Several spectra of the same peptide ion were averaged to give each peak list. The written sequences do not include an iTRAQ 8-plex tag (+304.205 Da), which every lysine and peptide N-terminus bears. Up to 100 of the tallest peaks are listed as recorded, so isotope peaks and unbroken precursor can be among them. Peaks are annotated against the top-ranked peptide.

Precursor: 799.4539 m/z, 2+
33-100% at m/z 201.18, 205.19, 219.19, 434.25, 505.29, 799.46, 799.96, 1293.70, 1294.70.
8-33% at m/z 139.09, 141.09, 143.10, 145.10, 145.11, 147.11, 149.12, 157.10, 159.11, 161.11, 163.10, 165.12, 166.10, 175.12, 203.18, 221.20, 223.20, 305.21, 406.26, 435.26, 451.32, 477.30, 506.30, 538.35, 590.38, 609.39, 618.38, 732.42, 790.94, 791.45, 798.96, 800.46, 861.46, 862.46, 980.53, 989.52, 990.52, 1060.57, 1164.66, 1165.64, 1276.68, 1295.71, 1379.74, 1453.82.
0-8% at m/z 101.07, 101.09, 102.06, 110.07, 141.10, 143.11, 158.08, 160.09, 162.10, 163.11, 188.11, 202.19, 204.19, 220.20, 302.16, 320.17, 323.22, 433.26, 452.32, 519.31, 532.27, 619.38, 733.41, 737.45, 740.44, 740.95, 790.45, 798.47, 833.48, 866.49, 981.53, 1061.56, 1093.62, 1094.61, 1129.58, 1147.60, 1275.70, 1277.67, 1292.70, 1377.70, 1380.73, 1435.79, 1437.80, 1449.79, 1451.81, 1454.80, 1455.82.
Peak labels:
m/z 451.32: y1+
m/z 538.35: y2+
m/z 609.39: y3+
m/z 737.45: y4+
m/z 866.49: y5+
m/z 980.53: y6+
m/z 1093.62: y7+
m/z 1164.66: y8+
m/z 434.25: b1+
m/z 505.29: b2+
m/z 618.38: b3+
m/z 732.42: b4+
m/z 861.46: b5+
m/z 989.52: b6+
m/z 1060.57: b7+
m/z 1147.60: b8+
m/z 1129.58: b8-H2O+
m/z 406.26: a1+
m/z 477.30: a2+
m/z 590.38: a3+
m/z 790.45: precursor-H2O++
m/z 790.94: precursor-NH3++
m/z 799.46: precursor++
m/z 101.07: immonium Q
m/z 102.06: immonium E
m/z 305.21: cleaved tag
m/z 435.26: b1+ isotope
m/z 452.32: y1+ isotope
m/z 506.30: b2+ isotope
m/z 619.38: b3+ isotope
m/z 733.41: b4+ isotope
m/z 791.45: precursor-NH3++ isotope
m/z 799.96: precursor++ isotope
m/z 800.46: precursor++ 2nd isotope
m/z 862.46: b5+ isotope
m/z 981.53: y6+ isotope
m/z 990.52: b6+ isotope
m/z 1061.56: b7+ isotope
m/z 1094.61: y7+ isotope
Shortlist: {"EALNEQASK": "secure"}
Theoretical neutral mass: 1596.8933 Da
Intensity explained: 47%
Bonds covered: 8 of 8
From protein: Succinylornithine transaminase (astC, P77581)
Residues: 62-70
Species: Escherichia coli
Order not fixed by the main ion series: none

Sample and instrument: organism=Escherichia coli. Fragmentation mode: HCD.